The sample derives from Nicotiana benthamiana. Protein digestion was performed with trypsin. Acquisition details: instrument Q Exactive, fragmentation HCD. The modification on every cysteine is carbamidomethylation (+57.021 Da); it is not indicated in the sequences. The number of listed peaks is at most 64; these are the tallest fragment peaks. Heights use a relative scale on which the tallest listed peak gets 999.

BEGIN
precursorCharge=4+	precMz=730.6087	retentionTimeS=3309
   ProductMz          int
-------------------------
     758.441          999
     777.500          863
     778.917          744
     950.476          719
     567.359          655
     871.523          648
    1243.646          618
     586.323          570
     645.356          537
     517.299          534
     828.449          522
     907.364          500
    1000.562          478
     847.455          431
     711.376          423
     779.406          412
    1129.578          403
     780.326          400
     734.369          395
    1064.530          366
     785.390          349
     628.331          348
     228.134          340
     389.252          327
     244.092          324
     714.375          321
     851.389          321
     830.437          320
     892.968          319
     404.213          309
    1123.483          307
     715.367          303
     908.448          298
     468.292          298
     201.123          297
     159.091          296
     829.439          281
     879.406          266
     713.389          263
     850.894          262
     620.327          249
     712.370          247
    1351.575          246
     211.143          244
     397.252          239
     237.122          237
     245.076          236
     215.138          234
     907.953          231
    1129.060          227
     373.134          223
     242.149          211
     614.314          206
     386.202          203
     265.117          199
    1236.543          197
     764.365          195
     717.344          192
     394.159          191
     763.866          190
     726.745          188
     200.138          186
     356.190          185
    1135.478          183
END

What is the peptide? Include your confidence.
IGEDTFEDLDEVMDRYVDPLVAHLK (confidence 0.99)

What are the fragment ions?
y7++ (389.252), y3 (397.252), y4 (468.292), y5 (567.359), y12++ (713.389), y7 (777.500), y13++ (778.917), y14++ (828.449), y15++ (892.968), b8 (907.364), y16++ (950.476), y18++ (1064.530), y19++ (1129.060), b10 (1135.478)

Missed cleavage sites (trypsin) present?
Missed cleavages: 1; C-terminal to R15.